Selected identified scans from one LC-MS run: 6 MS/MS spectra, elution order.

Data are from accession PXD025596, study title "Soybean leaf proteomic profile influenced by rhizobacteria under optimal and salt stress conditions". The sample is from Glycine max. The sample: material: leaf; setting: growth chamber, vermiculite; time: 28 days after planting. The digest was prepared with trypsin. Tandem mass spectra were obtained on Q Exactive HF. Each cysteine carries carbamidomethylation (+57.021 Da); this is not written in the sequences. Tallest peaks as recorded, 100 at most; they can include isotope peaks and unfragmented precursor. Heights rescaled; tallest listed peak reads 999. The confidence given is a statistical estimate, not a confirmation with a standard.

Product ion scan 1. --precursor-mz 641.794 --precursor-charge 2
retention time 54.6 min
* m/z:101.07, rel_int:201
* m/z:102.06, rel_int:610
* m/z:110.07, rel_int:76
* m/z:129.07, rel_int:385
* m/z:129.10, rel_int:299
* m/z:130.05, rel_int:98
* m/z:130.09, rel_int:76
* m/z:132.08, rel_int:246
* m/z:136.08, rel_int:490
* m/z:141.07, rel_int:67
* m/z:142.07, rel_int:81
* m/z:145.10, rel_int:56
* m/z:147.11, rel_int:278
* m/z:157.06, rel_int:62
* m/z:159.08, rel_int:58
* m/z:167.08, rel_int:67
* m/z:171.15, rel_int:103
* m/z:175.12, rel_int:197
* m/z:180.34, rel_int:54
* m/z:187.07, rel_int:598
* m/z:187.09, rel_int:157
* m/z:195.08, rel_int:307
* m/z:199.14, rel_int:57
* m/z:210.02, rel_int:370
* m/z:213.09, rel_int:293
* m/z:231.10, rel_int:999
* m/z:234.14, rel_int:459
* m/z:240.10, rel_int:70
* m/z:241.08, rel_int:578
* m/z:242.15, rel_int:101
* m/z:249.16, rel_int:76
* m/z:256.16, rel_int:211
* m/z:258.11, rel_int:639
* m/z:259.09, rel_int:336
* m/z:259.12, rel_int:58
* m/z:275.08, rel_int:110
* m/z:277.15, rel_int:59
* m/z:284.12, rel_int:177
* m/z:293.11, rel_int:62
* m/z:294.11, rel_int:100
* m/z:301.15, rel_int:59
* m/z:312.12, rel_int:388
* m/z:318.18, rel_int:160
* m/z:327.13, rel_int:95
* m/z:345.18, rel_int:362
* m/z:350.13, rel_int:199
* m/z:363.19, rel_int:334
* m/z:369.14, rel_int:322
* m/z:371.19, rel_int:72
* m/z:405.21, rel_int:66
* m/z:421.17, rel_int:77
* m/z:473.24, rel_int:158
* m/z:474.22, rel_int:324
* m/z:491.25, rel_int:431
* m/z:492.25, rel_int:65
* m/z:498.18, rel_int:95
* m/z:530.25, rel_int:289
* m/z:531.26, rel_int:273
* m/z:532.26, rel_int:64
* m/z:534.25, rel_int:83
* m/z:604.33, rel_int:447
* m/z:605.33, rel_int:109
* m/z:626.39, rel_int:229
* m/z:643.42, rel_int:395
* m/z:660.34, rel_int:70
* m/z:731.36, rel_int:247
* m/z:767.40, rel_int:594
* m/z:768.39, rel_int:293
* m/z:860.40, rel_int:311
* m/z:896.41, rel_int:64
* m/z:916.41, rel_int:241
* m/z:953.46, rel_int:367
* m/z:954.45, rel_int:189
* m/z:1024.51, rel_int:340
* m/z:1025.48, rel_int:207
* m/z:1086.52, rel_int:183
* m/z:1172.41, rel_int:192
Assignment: EEAGEYLQESK, 99%
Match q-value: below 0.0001
Species: Glycine max
Neutral mass: 1281.573 Da
Peak labels: 101.07: imm. Q | 102.06: a(1) | 129.07: int. AG | 129.10: y(1)-H2O | 130.09: y(1)-NH3 | 136.08: imm. Y | 147.11: y(1) | 159.08: int. GE-CO | 187.07: int. GE | 231.10: a(2) | 234.14: y(2) | 240.10: int. QE-H2O | 241.08: b(2)-H2O | 242.15: int. LQ | 258.11: int. QE | 259.09: b(2) | 293.11: int. EY | 312.12: b(3)-H2O | 345.18: y(3)-H2O | 350.13: int. GEY | 363.19: y(3) | 369.14: b(4)-H2O | 371.19: int. LQE | 405.21: int. YLQ | 421.17: int. AGEY | 473.24: y(4)-H2O | 474.22: y(4)-NH3 | 491.25: y(4) | 492.25: y(4) iso1 | 498.18: b(5)-H2O | 604.33: y(5) | 605.33: y(5) iso1 | 767.40: y(6) | 953.46: y(8) | 954.45: y(8) iso1 | 1024.51: y(9)

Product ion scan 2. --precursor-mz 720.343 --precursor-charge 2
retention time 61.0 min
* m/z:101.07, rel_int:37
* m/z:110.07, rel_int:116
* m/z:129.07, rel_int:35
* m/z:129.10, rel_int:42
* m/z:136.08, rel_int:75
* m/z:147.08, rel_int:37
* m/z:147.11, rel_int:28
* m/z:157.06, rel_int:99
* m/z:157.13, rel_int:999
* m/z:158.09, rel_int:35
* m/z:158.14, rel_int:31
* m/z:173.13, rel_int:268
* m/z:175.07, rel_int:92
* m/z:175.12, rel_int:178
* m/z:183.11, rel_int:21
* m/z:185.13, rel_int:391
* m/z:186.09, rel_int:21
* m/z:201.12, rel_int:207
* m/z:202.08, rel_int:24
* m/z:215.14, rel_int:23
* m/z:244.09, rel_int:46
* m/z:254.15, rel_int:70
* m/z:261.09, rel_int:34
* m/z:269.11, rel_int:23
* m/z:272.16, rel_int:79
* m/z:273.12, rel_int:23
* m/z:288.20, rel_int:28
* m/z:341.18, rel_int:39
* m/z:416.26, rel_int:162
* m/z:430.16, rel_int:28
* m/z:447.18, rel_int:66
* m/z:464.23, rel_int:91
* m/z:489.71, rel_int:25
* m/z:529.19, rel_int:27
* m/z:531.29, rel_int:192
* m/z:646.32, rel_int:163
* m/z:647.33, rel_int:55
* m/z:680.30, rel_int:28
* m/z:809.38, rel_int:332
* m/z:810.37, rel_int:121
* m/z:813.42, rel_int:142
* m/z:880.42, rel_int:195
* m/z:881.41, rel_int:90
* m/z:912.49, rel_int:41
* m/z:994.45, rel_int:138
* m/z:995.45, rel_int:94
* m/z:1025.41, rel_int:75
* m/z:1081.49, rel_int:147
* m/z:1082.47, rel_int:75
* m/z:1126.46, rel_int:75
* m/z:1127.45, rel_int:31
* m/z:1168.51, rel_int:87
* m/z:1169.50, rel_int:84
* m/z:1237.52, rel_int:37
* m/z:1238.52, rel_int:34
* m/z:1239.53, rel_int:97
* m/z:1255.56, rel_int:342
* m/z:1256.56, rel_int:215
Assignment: AISSSNAYDDQLR, 99%
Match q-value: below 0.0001
Species: Glycine max
Neutral mass: 1438.671 Da
Peak labels: 101.07: imm. Q | 136.08: imm. Y | 147.08: int. SS-CO | 157.06: int. SS-H2O | 157.13: a(2) | 158.09: y(1)-NH3 | 158.14: a(2) iso1 | 173.13: int. IS-CO | 175.07: int. SS | 175.12: y(1) | 183.11: int. IS-H2O | 185.13: b(2) | 186.09: int. NA | 201.12: int. IS | 202.08: int. SN | 244.09: int. DQ | 254.15: b(3)-H2O | 272.16: b(3) | 273.12: int. SNA | 288.20: y(2) | 341.18: b(4)-H2O | 416.26: y(3) | 531.29: y(4) | 646.32: y(5) | 647.33: y(5) iso1 | 809.38: y(6) | 880.42: y(7) | 994.45: y(8) | 995.45: y(8) iso1 | 1081.49: y(9) | 1255.56: y(11) | 1256.56: y(11) iso1

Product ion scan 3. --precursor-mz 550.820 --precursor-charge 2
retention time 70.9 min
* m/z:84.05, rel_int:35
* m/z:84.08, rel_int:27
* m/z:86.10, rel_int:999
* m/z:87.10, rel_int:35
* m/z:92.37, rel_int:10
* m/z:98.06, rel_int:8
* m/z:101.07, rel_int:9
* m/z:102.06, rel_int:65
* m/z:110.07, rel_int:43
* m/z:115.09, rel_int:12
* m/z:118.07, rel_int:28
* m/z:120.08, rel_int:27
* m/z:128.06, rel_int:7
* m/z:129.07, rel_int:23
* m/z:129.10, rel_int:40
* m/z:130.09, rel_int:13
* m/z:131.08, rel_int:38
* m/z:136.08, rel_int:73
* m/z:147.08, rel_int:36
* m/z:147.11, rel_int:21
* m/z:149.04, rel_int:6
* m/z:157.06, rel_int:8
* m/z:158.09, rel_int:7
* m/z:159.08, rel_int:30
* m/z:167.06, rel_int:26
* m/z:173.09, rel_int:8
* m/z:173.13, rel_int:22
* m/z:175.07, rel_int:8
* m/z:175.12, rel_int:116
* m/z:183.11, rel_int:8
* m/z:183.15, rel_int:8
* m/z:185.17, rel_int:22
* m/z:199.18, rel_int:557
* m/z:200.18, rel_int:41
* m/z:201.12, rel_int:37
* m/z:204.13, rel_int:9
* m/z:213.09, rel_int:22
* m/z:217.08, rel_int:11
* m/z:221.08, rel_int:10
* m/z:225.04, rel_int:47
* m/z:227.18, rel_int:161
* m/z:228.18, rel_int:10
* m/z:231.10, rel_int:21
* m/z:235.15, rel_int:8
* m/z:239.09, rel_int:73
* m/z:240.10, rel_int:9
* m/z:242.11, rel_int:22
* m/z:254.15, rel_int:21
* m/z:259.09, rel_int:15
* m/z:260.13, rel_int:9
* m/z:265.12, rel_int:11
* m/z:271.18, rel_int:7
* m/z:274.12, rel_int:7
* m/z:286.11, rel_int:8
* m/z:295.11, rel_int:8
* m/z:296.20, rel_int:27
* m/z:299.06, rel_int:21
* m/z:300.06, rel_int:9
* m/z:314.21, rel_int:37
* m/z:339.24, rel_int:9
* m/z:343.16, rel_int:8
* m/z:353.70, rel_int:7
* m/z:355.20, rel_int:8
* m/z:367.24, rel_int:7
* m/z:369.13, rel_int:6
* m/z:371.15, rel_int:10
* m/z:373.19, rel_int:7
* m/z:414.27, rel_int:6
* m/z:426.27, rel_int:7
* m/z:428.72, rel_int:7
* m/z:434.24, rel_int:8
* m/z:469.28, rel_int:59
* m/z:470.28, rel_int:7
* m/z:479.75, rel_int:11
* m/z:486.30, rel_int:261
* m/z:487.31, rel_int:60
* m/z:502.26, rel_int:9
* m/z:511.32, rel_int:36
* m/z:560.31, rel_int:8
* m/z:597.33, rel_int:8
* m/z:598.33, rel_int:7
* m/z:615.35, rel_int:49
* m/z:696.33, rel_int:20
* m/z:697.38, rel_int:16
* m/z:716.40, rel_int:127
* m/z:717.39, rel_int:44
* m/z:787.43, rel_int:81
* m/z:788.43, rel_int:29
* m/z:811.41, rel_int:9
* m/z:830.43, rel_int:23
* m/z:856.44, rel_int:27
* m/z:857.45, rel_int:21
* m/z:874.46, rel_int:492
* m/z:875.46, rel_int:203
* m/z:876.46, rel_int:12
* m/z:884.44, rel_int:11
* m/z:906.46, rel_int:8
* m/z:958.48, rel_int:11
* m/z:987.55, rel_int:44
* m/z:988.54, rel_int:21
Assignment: LLSATEPTLR, 99%
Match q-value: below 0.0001
Neutral mass: 1099.625 Da
Peak labels: 84.05: imm. E-H2O | 86.10: imm. L/I | 87.10: imm. L/I iso1 | 102.06: imm. E | 131.08: int. SA-CO | 158.09: y(1)-NH3 | 159.08: int. SA | 173.09: int. AT | 173.13: int. LS-CO | 175.12: y(1) | 183.11: int. LS-H2O | 199.18: a(2) | 200.18: a(2) iso1 | 201.12: int. LS | 213.09: int. TE-H2O | 227.18: b(2) | 228.18: b(2) iso1 | 231.10: int. TE | 242.11: int. SAT-H2O | 260.13: int. SAT | 271.18: y(2)-NH3 | 296.20: b(3)-H2O | 314.21: b(3) | 367.24: b(4)-H2O | 469.28: y(4)-NH3 | 470.28: y(4)-NH3 iso1 | 486.30: y(4) | 487.31: y(4) iso1 | 716.40: y(6) | 717.39: y(6) iso1 | 787.43: y(7) | 788.43: y(7) iso1 | 856.44: y(8)-H2O | 857.45: y(8)-H2O iso1 | 874.46: y(8) | 875.46: y(8) iso1 | 876.46: y(8) iso2 | 987.55: y(9)
Apparently also in the isolation window: SSEEYVFNHSNLAR, charge 3, m/z 551.59; its peaks: 175.07: b(2) | 560.31: y(5) | 697.38: y(6) | 811.41: y(7) | 958.48: y(8)

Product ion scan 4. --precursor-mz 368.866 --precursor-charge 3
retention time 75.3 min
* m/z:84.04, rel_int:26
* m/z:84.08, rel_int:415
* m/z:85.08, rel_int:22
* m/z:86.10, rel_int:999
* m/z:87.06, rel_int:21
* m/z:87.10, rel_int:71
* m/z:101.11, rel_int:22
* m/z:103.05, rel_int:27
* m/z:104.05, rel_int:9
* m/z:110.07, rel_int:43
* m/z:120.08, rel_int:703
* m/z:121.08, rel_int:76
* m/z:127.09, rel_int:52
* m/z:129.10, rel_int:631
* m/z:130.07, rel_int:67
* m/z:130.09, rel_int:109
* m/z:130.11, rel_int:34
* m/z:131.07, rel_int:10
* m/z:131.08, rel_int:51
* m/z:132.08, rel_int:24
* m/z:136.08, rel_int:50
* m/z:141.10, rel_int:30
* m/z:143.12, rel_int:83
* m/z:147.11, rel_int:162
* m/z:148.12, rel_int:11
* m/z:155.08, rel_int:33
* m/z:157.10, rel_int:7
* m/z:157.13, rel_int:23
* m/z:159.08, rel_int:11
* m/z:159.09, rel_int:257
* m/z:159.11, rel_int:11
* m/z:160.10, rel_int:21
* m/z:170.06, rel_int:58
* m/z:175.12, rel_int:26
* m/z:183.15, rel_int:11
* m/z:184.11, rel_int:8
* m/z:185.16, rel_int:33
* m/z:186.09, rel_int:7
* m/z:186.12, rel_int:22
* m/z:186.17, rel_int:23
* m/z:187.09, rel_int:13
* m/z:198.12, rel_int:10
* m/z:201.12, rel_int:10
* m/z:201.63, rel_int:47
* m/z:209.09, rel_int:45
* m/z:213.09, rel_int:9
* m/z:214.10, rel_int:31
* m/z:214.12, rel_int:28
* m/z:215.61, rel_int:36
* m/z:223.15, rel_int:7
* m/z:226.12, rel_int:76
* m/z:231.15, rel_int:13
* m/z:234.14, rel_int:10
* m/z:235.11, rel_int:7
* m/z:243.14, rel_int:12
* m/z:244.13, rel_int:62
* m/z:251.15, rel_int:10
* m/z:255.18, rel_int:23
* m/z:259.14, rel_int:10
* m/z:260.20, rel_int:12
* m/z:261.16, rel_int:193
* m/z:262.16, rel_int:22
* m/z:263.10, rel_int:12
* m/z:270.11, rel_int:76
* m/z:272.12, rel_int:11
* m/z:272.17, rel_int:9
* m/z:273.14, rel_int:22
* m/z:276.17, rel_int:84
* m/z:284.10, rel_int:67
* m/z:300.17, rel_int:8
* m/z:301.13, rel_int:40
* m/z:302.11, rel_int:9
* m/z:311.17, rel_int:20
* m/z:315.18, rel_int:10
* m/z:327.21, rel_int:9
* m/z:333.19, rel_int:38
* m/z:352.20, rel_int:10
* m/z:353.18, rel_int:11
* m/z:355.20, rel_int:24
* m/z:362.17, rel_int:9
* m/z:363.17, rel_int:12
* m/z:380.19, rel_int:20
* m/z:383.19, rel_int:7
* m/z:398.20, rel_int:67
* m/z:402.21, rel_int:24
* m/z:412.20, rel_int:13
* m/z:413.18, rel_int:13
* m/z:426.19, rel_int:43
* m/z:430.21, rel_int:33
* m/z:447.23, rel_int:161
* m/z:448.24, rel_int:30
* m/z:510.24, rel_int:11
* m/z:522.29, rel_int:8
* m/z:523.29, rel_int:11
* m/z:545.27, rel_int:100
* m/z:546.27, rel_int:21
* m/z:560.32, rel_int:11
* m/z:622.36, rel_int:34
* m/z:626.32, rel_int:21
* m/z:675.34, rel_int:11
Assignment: FKGPDIWNK, 99%
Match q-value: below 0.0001
Neutral mass: 1103.576 Da
Peak labels: 84.08: imm. K-NH3 | 85.08: imm. K-NH3 iso1 | 86.10: imm. L/I | 87.06: imm. N | 87.10: imm. L/I iso1 | 101.11: imm. K | 120.08: imm. F | 121.08: imm. F iso1 | 127.09: int. GP-CO | 129.10: y(1)-H2O | 130.09: y(1)-NH3 | 130.11: y(1)-H2O iso1 | 131.08: y(2)++ | 147.11: y(1) | 148.12: y(1) iso1 | 155.08: int. GP | 159.09: imm. W | 160.10: imm. W iso1 | 186.12: int. KG | 213.09: int. PD | 215.61: y(3)-NH3++ | 243.14: y(2)-H2O | 244.13: y(2)-NH3 | 259.14: b(2)-NH3 | 261.16: y(2) | 262.16: y(2) iso1 | 270.11: int. GPD | 272.17: int. IW-CO | 273.14: b(5)++ | 276.17: b(2) | 300.17: int. IW | 301.13: int. WN | 315.18: b(3)-H2O | 333.19: b(3) | 383.19: int. GPDI | 398.20: int. KGPD | 430.21: y(3)-NH3 | 447.23: y(3) | 448.24: y(3) iso1 | 545.27: b(5) | 546.27: b(5) iso1 | 560.32: y(4) | 675.34: y(5)

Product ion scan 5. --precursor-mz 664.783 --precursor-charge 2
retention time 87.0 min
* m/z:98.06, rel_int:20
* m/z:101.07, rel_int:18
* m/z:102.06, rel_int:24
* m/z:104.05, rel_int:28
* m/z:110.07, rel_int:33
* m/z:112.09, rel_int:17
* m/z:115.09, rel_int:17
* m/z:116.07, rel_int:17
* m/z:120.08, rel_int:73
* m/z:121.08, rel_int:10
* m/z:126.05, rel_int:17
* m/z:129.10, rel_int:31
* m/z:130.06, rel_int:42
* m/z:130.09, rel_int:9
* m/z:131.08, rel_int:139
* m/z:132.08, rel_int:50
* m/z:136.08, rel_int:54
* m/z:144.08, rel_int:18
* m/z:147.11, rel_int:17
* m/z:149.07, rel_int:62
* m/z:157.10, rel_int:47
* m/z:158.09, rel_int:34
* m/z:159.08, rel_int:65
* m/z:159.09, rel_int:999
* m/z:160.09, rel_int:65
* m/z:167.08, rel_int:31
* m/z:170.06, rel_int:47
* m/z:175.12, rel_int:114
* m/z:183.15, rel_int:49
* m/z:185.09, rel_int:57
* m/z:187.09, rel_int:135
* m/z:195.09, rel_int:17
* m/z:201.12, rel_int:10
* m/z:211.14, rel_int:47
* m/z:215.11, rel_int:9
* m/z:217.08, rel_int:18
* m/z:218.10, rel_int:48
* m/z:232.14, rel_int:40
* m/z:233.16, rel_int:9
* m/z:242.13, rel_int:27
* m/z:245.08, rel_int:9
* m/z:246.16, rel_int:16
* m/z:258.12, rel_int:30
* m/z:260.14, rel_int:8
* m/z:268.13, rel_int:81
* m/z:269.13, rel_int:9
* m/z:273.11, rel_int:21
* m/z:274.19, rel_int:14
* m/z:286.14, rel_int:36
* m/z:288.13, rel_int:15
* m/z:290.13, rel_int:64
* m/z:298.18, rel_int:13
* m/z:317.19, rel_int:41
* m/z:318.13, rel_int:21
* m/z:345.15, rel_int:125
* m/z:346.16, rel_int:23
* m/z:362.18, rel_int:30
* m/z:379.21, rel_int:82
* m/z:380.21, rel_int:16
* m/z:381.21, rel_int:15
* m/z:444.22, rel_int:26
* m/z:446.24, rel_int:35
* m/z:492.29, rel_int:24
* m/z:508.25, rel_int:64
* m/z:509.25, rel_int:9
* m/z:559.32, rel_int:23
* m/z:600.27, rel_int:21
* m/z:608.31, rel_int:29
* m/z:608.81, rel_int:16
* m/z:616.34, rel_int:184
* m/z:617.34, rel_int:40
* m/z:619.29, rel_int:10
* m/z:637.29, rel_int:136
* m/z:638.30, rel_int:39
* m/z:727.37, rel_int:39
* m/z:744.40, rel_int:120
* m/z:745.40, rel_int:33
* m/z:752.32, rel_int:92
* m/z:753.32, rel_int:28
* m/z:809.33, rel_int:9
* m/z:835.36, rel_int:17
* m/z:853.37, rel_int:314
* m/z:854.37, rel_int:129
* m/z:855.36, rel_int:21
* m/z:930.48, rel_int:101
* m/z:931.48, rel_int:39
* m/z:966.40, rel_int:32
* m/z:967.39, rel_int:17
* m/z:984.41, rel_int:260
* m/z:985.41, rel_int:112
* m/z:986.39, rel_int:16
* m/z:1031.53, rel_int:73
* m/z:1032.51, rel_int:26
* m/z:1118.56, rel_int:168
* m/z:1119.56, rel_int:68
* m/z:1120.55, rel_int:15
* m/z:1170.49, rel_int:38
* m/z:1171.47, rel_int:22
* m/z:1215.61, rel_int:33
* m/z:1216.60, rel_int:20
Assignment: SAWMTDEEFGR, 99%
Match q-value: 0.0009
Species: Glycine max
Neutral mass: 1327.551 Da
Peak labels: 102.06: imm. E | 104.05: imm. M | 112.09: imm. R-NH3 | 120.08: imm. F | 121.08: imm. F iso1 | 131.08: a(2) | 158.09: y(1)-NH3 | 159.08: b(2) | 159.09: imm. W | 160.09: imm. W iso1 | 175.12: y(1) | 215.11: y(2)-NH3 | 217.08: int. TD | 232.14: y(2) | 245.08: int. DE | 258.12: int. AW | 290.13: int. WM-CO | 318.13: int. WM | 345.15: b(3) | 346.16: b(3) iso1 | 362.18: y(3)-NH3 | 379.21: y(3) | 380.21: y(3) iso1 | 508.25: y(4) | 637.29: y(5) | 638.30: y(5) iso1 | 752.32: y(6) | 753.32: y(6) iso1 | 835.36: y(7)-H2O | 853.37: y(7) | 854.37: y(7) iso1 | 966.40: y(8)-H2O | 967.39: y(8)-NH3 | 984.41: y(8) | 985.41: y(8) iso1 | 1170.49: y(9)
Apparently also in the isolation window: IPSTWQGIEAAR, charge 2, m/z 664.85; its peaks: 211.14: b(2) | 246.16: y(2) | 298.18: b(3) | 317.19: y(3) | 446.24: y(4) | 559.32: y(5) | 616.34: y(6) | 744.40: y(7) | 930.48: y(8) | 1031.53: y(9) | 1118.56: y(10) | 1215.61: y(11)

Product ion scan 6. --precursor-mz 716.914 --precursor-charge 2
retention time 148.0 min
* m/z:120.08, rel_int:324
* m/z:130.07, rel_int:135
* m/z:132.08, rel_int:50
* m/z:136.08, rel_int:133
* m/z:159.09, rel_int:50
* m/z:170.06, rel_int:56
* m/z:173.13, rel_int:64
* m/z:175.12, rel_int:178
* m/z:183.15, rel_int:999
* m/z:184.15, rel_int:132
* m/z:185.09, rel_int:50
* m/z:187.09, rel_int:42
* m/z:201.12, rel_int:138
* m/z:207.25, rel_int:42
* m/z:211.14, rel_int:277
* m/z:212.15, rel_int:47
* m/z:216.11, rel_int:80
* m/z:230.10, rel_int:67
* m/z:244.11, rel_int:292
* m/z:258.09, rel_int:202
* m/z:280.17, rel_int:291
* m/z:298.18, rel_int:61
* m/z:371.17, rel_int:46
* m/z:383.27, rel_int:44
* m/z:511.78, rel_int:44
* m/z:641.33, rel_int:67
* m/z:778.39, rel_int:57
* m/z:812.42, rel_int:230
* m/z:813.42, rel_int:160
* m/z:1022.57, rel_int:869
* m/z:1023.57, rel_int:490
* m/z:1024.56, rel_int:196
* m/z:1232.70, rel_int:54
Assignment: LSPIPLFTELFR, 90%
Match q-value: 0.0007
Species: Glycine max
Neutral mass: 1431.813 Da
Peak labels: 120.08: imm. F | 173.13: a(2) | 175.12: y(1) | 183.15: int. PI-CO | 184.15: int. PI-CO iso1 | 185.09: int. SP | 201.12: b(2) | 211.14: int. PI | 212.15: int. PI iso1 | 280.17: b(3)-H2O | 298.18: b(3) | 511.78: y(8)++ | 812.42: y(6) | 813.42: y(6) iso1 | 1022.57: y(8) | 1023.57: y(8) iso1 | 1232.70: y(10)